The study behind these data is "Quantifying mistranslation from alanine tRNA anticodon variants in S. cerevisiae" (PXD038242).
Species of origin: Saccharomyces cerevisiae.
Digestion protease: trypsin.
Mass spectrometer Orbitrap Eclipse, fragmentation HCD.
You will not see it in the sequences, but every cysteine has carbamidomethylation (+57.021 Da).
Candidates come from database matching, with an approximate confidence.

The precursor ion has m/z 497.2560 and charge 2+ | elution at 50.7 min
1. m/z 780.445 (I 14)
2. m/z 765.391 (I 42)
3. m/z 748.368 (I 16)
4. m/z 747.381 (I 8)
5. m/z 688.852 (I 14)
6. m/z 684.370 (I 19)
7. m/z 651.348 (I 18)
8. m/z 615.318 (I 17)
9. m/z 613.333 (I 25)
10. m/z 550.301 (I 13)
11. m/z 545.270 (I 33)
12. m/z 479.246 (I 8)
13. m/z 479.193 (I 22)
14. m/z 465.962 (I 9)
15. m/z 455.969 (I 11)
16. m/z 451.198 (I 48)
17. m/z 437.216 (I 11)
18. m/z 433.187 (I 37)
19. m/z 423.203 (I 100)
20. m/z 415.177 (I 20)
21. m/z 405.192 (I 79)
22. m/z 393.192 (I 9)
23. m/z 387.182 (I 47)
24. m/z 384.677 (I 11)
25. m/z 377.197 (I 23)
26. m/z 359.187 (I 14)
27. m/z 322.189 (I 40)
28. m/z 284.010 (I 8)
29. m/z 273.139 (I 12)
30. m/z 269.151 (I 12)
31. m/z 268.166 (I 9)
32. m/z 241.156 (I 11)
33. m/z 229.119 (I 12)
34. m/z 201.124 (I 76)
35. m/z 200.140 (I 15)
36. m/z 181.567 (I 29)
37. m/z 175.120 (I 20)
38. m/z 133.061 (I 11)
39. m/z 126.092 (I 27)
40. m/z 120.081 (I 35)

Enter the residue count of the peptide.
Residue count: 8.

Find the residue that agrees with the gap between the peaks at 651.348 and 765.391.
A residue mass of 114.043, that of asparagine (N), matches the observed gap of 114.043.

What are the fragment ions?
175.12: y(1) | 322.19: y(2) | 437.22: y(3) | 550.30: y(4) | 651.35: y(5) | 765.39: y(6) | 229.12: b(2) | 747.38: y(6)-H2O | 748.37: y(6)-NH3 | 201.12: a(2) | 120.08: Imm-F

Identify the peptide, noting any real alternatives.
DLNTLDFR
Match confidence: very strong